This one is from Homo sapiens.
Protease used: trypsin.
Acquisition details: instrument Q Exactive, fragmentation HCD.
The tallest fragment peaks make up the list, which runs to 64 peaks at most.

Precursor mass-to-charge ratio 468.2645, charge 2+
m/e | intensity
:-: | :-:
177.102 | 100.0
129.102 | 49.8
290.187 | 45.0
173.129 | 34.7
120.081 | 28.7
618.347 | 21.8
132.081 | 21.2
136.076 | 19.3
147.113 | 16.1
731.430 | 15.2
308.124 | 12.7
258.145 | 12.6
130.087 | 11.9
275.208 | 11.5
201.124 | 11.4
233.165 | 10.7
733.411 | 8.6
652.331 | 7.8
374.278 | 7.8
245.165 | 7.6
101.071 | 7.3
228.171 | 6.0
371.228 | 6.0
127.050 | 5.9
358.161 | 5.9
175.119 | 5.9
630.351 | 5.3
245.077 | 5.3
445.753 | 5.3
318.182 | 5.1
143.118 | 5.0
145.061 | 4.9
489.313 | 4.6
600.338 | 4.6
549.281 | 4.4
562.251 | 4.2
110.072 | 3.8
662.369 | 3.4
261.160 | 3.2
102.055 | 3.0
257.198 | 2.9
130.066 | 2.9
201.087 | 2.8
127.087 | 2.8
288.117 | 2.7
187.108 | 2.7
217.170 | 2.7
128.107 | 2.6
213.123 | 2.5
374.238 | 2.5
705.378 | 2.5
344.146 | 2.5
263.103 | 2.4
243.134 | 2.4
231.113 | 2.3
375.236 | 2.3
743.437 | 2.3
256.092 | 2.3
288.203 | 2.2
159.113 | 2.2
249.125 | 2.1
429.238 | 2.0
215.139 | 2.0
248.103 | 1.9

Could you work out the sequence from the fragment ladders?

Neutral precursor mass: 934.514 Da, from m/z 468.2645 at charge 2+.

y ions, from the C-terminus, starting at water plus a proton (19.018):
y1 147.113: +128.095 = K
y2 275.208: +128.095 = K
y3 374.278: +99.070 = V
y5 618.347: +244.069 = a gap, perhaps D + E, or M(+15.99) + P
y6 731.430: +113.083 = L/I
Delta mass, final y ion to intact peptide (MH+): 204.09 = F with the terminal +57.02

From a start of one proton (1.007), the b ions read from the N-terminal end:
b? 318.182: +317.175 = an unread stretch
b? 562.251: +244.069 = a gap, perhaps D + E, or M(+15.99) + P
Remainder from the last b ion to MH+ minus water: 355.26 = an unread stretch

The steps fix [Carbamidomethyl]-FL[244.069]VKK, where a mass stands for residues that they leave open. I and L are not distinguished.

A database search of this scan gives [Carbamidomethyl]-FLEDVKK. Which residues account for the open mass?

ED weighs 244.070, for the gap of 244.069.
Its calculated mass is 934.512 Da, and the precursor gives 934.514.

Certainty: 0.85
Fragment assignments: immonium E = 102.055 | immonium F = 120.081 | y1-H2O = 129.102 | y1-NH3 = 130.087 | y1 = 147.113 | a1 = 177.102 | LE-CO internal = 215.139 | VK internal = 228.171 | LE internal = 243.134 | ED internal = 245.077 | y2-H2O = 257.198 | y2 = 275.208 | a2 = 290.187 | b2 = 318.182 | EDV internal = 344.146 | LED internal = 358.161 | y3 = 374.278 | b4 = 562.251 | y5-H2O = 600.338 | y5 = 618.347 | y6 = 731.430